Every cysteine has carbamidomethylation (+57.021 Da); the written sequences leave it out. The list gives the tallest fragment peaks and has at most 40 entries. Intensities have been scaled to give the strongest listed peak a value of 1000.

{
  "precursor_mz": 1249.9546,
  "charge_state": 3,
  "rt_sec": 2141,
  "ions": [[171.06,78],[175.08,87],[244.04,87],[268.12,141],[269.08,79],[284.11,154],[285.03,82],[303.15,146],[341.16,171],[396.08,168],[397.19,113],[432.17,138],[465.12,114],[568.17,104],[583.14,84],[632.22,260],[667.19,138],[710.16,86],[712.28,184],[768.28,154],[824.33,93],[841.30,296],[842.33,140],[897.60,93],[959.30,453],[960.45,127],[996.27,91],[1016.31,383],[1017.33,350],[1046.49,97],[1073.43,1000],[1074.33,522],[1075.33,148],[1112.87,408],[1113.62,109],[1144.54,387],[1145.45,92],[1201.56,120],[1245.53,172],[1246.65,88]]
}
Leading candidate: AVLLGEEEPDPEEVTPVAQSIAEVTAGGPTESLEQR - good
Molecular formula: C160H259N41O62 | Calculated monoisotopic mass: 3746.8374 Da | Explained intensity: 63% | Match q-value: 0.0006 | Protein match: FI23980p1 (Gpkow, Q9VES0) | Species: Drosophila melanogaster | Measured neutral mass: 3746.842 Da
Explained peaks: 171.06 = b2, 175.08 = y1, 284.11 = b3, 303.15 = y2, 432.17 = y3, 583.14 = b6, 632.22 = y5, 712.28 = b7, 841.30 = b8, 842.33 = b8 iso1, 959.30 = y8, 960.45 = y8 iso1, 1016.31 = y9, 1046.49 = b20++, 1073.43 = y10, 1074.33 = y10 iso1, 1144.54 = y11, 1145.45 = y11 iso1, 1245.53 = y12, 1246.65 = y12 iso1

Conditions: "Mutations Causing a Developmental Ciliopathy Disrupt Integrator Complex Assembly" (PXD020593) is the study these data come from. Species listed for the study: Drosophila melanogaster and Homo sapiens. Proteolysis was carried out with trypsin. Instrument used: Orbitrap Fusion. The fragment scans are low resolution (about ±0.5 m/z).